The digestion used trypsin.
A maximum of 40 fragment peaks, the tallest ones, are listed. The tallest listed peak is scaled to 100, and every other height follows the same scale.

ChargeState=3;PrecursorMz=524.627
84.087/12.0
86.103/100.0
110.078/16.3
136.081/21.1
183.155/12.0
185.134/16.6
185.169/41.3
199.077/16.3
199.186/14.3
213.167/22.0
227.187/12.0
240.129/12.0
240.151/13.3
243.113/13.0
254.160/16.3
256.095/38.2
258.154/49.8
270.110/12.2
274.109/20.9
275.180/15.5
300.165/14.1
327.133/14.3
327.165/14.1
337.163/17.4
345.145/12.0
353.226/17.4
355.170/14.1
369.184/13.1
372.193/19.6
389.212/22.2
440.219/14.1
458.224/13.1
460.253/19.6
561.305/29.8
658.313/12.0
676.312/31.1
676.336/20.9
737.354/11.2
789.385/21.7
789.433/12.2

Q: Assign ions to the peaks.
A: y2+ +QK at 275.18, y3+ +N at 389.21, y4+ +A at 460.25, y5+ +T at 561.31, y6+ +D at 676.34, y7+ +L at 789.43, b2+ +VI at 213.17, y2-NH3+ at 258.15, y3-NH3+ at 372.19, y6-H2O+ at 658.31, a2+ at 185.17, int(DGT-H2O) at 256.10, int(DGT) at 274.11, int(LAD) at 300.17, int(ADGT) at 345.15

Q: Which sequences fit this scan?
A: VILADGTLLDTANQK
How sure: 99%

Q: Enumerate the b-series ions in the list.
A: b2.

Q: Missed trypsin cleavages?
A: Count: 0.

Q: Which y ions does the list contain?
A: y2, y3, y4, y5, y6 and y7.

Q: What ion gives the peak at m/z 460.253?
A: The peak at m/z 460.253 is the ion y4+, which here means the last 4 residues (ANQK), charge 1+.